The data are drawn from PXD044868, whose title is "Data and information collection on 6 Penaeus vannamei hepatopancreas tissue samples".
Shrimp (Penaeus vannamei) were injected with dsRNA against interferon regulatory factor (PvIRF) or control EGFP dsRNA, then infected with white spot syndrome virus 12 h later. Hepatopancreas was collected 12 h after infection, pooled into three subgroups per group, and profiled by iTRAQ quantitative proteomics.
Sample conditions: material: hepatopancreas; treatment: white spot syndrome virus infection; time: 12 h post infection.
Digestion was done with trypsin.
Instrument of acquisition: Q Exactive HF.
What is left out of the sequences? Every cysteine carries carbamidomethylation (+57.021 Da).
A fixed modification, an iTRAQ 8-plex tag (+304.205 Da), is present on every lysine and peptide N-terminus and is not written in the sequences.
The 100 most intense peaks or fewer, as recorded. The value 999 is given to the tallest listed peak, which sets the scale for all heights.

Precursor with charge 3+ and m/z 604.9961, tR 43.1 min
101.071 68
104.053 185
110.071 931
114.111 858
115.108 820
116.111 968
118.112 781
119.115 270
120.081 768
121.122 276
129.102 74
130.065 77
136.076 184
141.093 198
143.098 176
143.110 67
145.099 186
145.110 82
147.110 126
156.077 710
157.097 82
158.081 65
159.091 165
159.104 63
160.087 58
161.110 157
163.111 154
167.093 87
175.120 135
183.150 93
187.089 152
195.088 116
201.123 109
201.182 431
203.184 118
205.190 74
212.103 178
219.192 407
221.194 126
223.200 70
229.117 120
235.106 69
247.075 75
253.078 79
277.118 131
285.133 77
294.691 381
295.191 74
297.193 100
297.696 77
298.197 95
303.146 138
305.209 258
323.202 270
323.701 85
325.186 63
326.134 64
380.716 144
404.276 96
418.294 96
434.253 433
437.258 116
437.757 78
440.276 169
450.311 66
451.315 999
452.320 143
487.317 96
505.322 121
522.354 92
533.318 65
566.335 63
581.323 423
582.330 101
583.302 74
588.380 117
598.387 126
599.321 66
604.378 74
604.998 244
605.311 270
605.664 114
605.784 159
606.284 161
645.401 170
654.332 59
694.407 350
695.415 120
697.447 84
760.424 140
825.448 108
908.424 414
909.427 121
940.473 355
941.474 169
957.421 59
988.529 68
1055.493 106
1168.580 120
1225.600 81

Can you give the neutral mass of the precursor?
Subtract 1.00728 from the m/z and multiply the result by 3: 1811.966 Da.

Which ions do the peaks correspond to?
* 451.32 = y1
* 588.38 = y2
* 294.69 = y2++
* 645.40 = y3
* 323.20 = y3++
* 760.42 = y4
* 380.72 = y4++
* 437.26 = y5++
* 988.53 = y6
* 434.25 = b1
* 581.32 = b2
* 694.41 = b3
* 825.45 = b4
* 940.47 = b5
* 1168.58 = b7
* 1225.60 = b8
* 599.32 = precursor-NH3+++
* 605.00 = precursor+++
* 104.05 = imm. M
* 110.07 = imm. H
* 305.21 = tag ion
* 114.11 = tag reporter
* 115.11 = tag reporter
* 116.11 = tag reporter
* 118.11 = tag reporter
* 119.12 = tag reporter
* 121.12 = tag reporter
* 295.19 = y2++ 13C
* 323.70 = y3++ 13C
* 437.76 = y5++ 13C
* 452.32 = y1 13C
* 582.33 = b2 13C
* 695.42 = b3 13C
* 941.47 = b5 13C

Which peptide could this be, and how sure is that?
- EFLMDLDGHK (99%)

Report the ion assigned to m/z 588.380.
The ion y2 accounts for m/z 588.380: the last 2 residues (HK), charge 1+.

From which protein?
KASH domain-containing protein (C7M84_000350, A0A423TWS3), residues 11460 to 11469.

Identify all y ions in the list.
y1, y2, y3, y4, y5 and y6.

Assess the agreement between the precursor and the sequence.
Theoretical m/z 604.9973; mass error -2.0 ppm.